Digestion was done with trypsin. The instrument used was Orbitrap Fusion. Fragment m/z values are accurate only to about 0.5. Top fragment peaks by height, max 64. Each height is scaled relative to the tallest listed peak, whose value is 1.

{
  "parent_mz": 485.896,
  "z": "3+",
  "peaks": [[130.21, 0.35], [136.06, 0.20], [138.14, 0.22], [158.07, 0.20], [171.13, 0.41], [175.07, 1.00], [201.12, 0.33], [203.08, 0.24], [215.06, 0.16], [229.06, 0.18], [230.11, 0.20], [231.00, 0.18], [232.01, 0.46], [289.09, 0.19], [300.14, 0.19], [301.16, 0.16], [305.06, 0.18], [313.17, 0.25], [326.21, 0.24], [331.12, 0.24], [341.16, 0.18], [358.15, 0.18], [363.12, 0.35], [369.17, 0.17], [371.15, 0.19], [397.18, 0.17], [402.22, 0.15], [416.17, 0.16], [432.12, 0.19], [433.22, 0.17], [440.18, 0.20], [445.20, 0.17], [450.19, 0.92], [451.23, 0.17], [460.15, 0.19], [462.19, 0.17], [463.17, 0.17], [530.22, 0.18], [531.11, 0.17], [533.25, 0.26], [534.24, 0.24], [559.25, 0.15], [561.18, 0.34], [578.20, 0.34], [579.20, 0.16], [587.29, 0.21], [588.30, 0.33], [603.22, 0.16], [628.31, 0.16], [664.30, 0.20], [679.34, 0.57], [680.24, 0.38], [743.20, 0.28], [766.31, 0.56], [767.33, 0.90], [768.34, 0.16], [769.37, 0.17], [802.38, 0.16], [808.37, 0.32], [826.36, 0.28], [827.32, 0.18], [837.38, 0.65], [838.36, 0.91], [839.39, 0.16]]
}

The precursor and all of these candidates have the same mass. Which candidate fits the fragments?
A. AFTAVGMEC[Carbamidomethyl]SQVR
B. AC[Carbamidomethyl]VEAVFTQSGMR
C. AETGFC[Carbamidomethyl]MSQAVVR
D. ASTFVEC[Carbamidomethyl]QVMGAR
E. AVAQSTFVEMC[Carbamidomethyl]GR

B fits best.

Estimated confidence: 0.99
Assignments:
ion	m/z
y1-NH3	158.07
y1	175.07
b2	232.01
y2-NH3	289.09
b3	331.12
y3	363.12
y4-H2O or a4	432.12
b8++	440.18
y4	450.19
y4 isotope	451.23
b4	460.15
y5	578.20
y5 isotope	579.20
y6	679.34
y7	826.36
y7 isotope	827.32